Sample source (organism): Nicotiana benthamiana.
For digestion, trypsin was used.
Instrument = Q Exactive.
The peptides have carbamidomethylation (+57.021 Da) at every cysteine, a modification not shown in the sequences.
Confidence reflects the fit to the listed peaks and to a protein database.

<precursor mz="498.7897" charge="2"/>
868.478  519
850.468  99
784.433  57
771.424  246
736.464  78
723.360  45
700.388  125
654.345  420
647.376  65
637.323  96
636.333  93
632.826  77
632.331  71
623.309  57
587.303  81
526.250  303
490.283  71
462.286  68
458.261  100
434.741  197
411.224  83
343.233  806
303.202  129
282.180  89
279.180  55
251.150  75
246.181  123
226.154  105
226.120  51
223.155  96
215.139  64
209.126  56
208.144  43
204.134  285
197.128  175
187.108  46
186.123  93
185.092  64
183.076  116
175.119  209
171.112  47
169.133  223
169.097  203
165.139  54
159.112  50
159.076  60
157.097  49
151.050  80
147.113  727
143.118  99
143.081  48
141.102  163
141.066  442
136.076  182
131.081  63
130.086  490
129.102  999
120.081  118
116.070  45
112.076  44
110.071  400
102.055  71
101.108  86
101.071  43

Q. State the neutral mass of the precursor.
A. Taking the proton mass 1.00728 off the m/z and then multiplying by 2 gives 995.565 Da.

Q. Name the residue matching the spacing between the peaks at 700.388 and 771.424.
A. With a residue mass of 71.037, alanine (A) matches the gap of 71.036.

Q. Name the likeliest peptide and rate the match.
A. KPAIEDPVK
P(correct): 99%

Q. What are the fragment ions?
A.
y1-H2O	129.102
y3	343.233
y1	147.113
y8	868.478
y1-NH3	130.086
b6	654.345
int(PAIED)	526.250
y7	771.424
int(PA)	169.097
y8++	434.741
b4-NH3++	197.128
int(PA-CO)	141.102
y6	700.388
y2	246.181
b2	226.154
y4	458.261
b8	850.468
b6-NH3	637.323
b6-H2O	636.333
int(PAI)	282.180
a1	101.108
int(PAIE)	411.224
y5	587.303
Imm-E	102.055
b2-NH3	209.126
b3-H2O	279.180
b2-H2O	208.144

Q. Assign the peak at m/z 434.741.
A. The ion at m/z 434.741 is y8++, corresponding to the last 8 residues (PAIEDPVK), charge 2+.

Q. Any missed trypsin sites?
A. No, none.

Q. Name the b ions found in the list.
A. b2, b6 and b8.

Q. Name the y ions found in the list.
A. y1, y2, y3, y4, y5, y6, y7 and y8.